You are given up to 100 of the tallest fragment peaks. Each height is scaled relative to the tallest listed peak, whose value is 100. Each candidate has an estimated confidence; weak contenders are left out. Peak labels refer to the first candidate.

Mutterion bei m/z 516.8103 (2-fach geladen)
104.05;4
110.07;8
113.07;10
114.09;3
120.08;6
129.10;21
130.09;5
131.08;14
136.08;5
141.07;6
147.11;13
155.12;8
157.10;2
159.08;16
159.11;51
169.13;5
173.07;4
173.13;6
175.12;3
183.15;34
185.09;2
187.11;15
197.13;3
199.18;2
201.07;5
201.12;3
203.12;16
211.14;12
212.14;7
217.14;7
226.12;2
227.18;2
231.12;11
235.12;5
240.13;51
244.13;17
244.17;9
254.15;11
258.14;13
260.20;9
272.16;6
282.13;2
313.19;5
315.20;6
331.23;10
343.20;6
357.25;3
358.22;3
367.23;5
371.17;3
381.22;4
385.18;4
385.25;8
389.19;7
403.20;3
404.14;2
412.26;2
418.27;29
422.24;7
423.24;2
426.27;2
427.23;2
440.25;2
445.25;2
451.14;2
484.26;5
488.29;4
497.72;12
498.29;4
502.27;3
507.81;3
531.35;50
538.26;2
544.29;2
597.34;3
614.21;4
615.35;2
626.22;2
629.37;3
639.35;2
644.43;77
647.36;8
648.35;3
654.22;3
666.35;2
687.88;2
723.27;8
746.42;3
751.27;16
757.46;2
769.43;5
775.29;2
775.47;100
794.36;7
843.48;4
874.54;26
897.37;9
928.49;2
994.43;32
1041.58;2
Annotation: imm. M 104.05, y1-18 129.10, y1-17 130.09, a2 131.08, b2-18 141.07, y1 147.11, b2 159.08, int. TV-28 173.13, int. IL-28 199.18, int. TV 201.12, int. VM-28 203.12, int. IL 227.18, int. VM 231.12, b3-18 240.13, int. LSA-18 254.15, b3 258.14, y2 260.20, int. LSA 272.16, y3 331.23, int. MIL 358.22, b4-18 371.17, int. ILSA 385.25, b4 389.19, y4 418.27, int. TVMI 445.25, b5-18 484.26, b5 502.27, precursor-18^2+ 507.81, y5 531.35, b6-18 597.34, b6 615.35, y6 644.43, y7-18 757.46, y7 775.47, y8 874.54
Candidate: GTVMILSALK
Probability: 99%
Mods: none; Molecular formula: C46H85N11O13S; Precursor mass error: +1.1 ppm; Intensity explained: 56%; Protein match: TatD-related deoxyribonuclease (Amuc_0988, B2UQT2); Protein's organism: Akkermansia muciniphila; Observed mass: 1031.606 Da; Order not fixed by the main ion series: G1-T2
Another precursor seems to contribute: SVGVPIPCFCYHPK, charge 3, m/z 516.26; its peaks: b2 187.11, b3 244.13, y2 244.17, b4 343.20, y3 381.22, b5 440.25, y6 794.36, y7 897.37, y8 994.43

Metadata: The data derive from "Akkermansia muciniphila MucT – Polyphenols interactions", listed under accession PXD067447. Sample organism: Akkermansia muciniphila ATCC BAA-835. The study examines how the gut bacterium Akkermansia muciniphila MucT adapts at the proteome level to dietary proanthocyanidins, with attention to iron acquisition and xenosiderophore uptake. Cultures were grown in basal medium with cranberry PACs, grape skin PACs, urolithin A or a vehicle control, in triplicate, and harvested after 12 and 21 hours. Recorded for this sample: strain: MucT (ATCC BAA-835); material: cells; medium: basal medium; treatment: vehicle control; time: 21 h. Protein cleavage by trypsin. MS/MS on Orbitrap Exploris 480, fragmentation by HCD.